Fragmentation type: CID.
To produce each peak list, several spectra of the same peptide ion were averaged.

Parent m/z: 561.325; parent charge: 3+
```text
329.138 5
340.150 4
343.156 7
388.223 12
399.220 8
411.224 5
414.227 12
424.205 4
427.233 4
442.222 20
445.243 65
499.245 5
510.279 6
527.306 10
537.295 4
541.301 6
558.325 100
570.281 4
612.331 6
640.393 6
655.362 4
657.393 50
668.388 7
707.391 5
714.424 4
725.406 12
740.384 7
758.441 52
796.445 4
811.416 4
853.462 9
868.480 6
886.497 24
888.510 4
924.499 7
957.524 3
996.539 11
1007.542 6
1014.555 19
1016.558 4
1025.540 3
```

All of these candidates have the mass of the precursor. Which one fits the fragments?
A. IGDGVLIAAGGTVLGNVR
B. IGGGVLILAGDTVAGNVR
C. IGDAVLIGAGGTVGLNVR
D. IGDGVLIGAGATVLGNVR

D, which is IGDGVLIGAGATVLGNVR. Tally of matched b and y ions: 11 for A, 2 for B, 6 for C and 16 for D.

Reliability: 0.99
Peak assignments: internal GDGV (329.138), b4 (343.156), y3 (388.223), a5 (414.227), b5-H2O (424.205), y4-H2O (427.233), b5 (442.222), y4 (445.243), b6-H2O (537.295), y5-NH3 (541.301), y5 (558.325), a7 (640.393), y6 (657.393), b7 (668.388), b8-H2O (707.391), b8 (725.406), y7 (758.441), b9 (796.445), b10 (853.462), y9-H2O (868.480), y9 (886.497), b11 (924.499), y10 (957.524), y11-H2O (996.539), b12-H2O (1007.542), y11 (1014.555), b12 (1025.540)